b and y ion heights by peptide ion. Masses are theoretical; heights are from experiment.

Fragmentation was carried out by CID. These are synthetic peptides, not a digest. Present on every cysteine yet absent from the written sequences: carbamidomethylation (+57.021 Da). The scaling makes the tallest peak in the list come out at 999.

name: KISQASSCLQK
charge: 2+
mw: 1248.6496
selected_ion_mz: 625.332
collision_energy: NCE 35
mz_values: [1008.48,1121.56,722.35,793.39,1103.55,975.49,921.45,862.41,635.32,528.31,242.19,615.35,548.29,275.17,388.26,702.38,329.22,457.28,504.74,561.28,461.23]
intensity_values: [999,380,330,330,210,190,130,100,90,80,70,70,60,40,40,40,30,30,20,20,10]
label: ["y9","y10","y6","y7","b10","b9","y8","b8","y5","b5","b2","b6","y4","y2","y3","b7","b3","b4","y9 2+","y10 2+","y8 2+"]

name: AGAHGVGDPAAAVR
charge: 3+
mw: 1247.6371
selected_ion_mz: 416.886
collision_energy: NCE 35
mz_values: [292.68,665.30,452.72,345.22,381.68,333.15,488.24,584.35,487.30,175.12,274.19,169.08,208.63,394.18,493.25,762.35,833.39,197.60,350.19,537.77,550.27]
intensity_values: [999,509,470,350,330,250,150,150,140,120,100,50,30,30,30,30,30,20,20,10,10]
label: ["y6 2+","b8","b11 2+","y3","b9 2+","b8 2+","b12 2+","y6","y5","y1","y2","b4 2+","y4 2+","b5","b6","b9","b10","b5 2+","y7 2+","b13 2+","b7"]

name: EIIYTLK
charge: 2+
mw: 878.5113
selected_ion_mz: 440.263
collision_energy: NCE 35
mz_values: [524.31,361.24,637.39,319.20,260.20,147.11,243.13]
intensity_values: [999,624,250,196,125,36,36]
label: ["y4","y3","y5","y5 2+","y2","y1","b2"]

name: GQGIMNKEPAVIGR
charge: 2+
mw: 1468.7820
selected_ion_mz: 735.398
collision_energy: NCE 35
mz_values: [612.38,1114.60,642.86,858.41,983.56,741.43,869.52,557.81,614.35,1125.57,706.89,345.22,1238.66,1295.68,243.11,356.19,444.29,492.29,601.28,1284.71,232.14,487.23,515.33,619.83,435.26,563.29,648.34,1026.50,1227.69,371.22,513.76]
intensity_values: [999,340,330,330,320,240,230,90,90,90,80,70,60,50,40,40,40,40,40,40,30,30,30,30,20,20,20,20,20,10,10]
label: ["y6","y10","y12 2+","b8","y9","y7","y8","y10 2+","y11 2+","b11","y13 2+","y3","b12","b13","b3","b4","y4","y9 2+","b6","y12","y2","b5","y5","b12 2+","y8 2+","b11 2+","b13 2+","b10","y11","y7 2+","b10 2+"]

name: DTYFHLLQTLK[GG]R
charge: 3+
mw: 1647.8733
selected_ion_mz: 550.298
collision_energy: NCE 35
mz_values: [716.91,631.39,417.26,493.31,530.34,635.37,890.44,527.21,445.72,759.45,436.77,509.75,561.84,737.89,767.43,380.15,560.28,872.53,616.82,175.12,217.08,777.36,664.27,316.20,389.18,332.64,985.62,1018.50,1119.55,209.13,265.67]
intensity_values: [999,519,440,410,380,310,310,290,270,270,220,210,200,180,160,130,130,130,110,90,90,90,80,70,60,40,30,30,30,20,10]
label: ["y10 2+","y4","y2","y7 2+","y3","y9 2+","b7","b4","b7 2+","y5","y6 2+","b8 2+","y8 2+","b11 2+","y11 2+","b3","b9 2+","y6","b10 2+","y1","b2","b6","b5","y4 2+","b6 2+","b5 2+","y7","b8","b9","y2 2+","y3 2+"]

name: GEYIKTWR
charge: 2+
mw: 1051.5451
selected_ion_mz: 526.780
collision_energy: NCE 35
mz_values: [433.75,590.34,462.25,350.13,703.42,591.31,463.22,866.49,346.68,361.20,498.27,187.07,352.22,295.67,692.36,175.12,439.72,878.44]
intensity_values: [999,791,558,415,324,234,208,156,117,117,78,65,52,39,39,26,26,26]
label: ["y6 2+","y4","y3","b3","y5","b5","b4","y6","b6 2+","y2","y7 2+","b2","y5 2+","y4 2+","b6","y1","b7 2+","b7"]

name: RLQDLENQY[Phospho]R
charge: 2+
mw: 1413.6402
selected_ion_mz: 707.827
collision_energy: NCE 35
mz_values: [513.28,902.38,660.25,755.40,626.36,1017.40,997.51,869.45,398.25,1240.54,270.19,418.15,1258.55,546.21,620.77,435.23,499.26,629.78,789.29,1145.46]
intensity_values: [999,909,370,350,160,120,110,100,80,80,70,70,60,50,30,20,20,20,20,10]
label: ["b4","y6","y4","b6","b5","y7","b8","b7","b3","b9","b2","y2","y9","y3","b9 2+","b7 2+","b8 2+","y9 2+","y5","y8"]

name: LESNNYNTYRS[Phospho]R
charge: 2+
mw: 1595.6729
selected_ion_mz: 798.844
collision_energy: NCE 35
mz_values: [677.78,876.37,762.33,661.28,1255.57,1039.44,634.26,498.22,558.25,342.12,577.24,721.32,1153.48,711.79,444.21,835.36,243.13,520.22,936.41,1422.57,1099.47,1354.55]
intensity_values: [999,250,190,160,130,110,90,80,60,50,50,50,50,40,30,30,20,20,20,20,10,10]
label: ["y10 2+","y6","y5","y4","b10","y7","y9 2+","y3","b5","y2","y8 2+","b6","y8","b11 2+","b4","b7","b2","y7 2+","b8","b11","b9","y10"]

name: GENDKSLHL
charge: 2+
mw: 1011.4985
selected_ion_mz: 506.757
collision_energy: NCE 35
mz_values: [441.21,413.72,744.35,269.16,469.28,597.37,826.44,416.14,712.40,187.07,382.24,881.41,301.11,356.70,478.25,544.24,631.27]
intensity_values: [999,360,190,140,130,110,100,70,70,60,30,30,20,20,20,20,20]
label: ["b8 2+","y7 2+","b7","y2","y4","y5","y7","b4","y6","b2","y3","b8","b3","y6 2+","y8 2+","b5","b6"]

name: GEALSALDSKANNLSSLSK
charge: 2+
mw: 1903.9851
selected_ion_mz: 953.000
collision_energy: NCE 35
mz_values: [1148.63,1263.65,1376.74,767.91,859.97,1061.59,824.45,1534.81,1447.78,724.39,757.37,529.26,642.35,688.87,458.22,844.40,371.19,632.33,879.95,574.82,579.29,924.49,1043.54,467.25,521.29,634.38,862.46,972.50,1157.58,1758.89,748.42,836.43,933.50]
intensity_values: [999,979,490,480,310,310,290,290,240,140,140,130,120,70,60,60,50,50,40,30,30,30,30,20,20,20,20,20,20,20,10,10,10]
label: ["y11","y12","y13","y15 2+","y17 2+","y10","y16 2+","y15","y14","y14 2+","b8","b6","b7","y13 2+","b5","b9","b4","y12 2+","b18 2+","y11 2+","b12 2+","y18 2+","b11","y9 2+","y5","y6","y8","b10","b12","b18","y7","b17 2+","y9"]

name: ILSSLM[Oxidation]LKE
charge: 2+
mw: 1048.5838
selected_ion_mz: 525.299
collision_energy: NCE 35
mz_values: [823.42,227.18,902.54,451.77,774.44,736.39,389.24,276.16,536.27,314.21,412.22,514.32,661.36,936.51,468.76,649.36,401.24]
intensity_values: [999,290,230,210,110,90,70,50,50,40,40,40,40,40,30,30,20]
label: ["y7","b2","b8","b8 2+","b7","y6","y3","y2","y4","b3","y7 2+","b5","b6","y8","y8 2+","y5","b4"]

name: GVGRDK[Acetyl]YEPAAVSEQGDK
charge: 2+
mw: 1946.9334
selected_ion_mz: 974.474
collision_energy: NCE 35
mz_values: [947.46,1001.49,1285.65,663.29,1501.73,1186.59,1115.55,901.42,1463.70,818.42,762.36,896.43,833.40,485.25,1130.53,447.22,1372.69,1629.79,1801.84,1293.60,319.16,558.28,576.26,643.33,655.35,904.44,751.37,843.91,945.96,1578.73,1686.81,370.22,593.80,686.85,815.40,867.92,1044.51,647.30]
intensity_values: [999,739,679,400,320,290,210,190,190,180,170,170,160,150,120,90,90,90,80,50,40,40,40,40,40,40,30,30,30,30,30,20,20,20,20,20,20,10]
label: ["b8","y10","b12","y6","b14","b11","b10","b17 2+","y13","b7","y7","y16 2+","y8","b5","y11","y4","b13","b15","b17","y12","y3","b10 2+","y5","b12 2+","b6","y9","b14 2+","b16 2+","y17 2+","y14","b16","b4","b11 2+","b13 2+","b15 2+","y15 2+","b9","y12 2+"]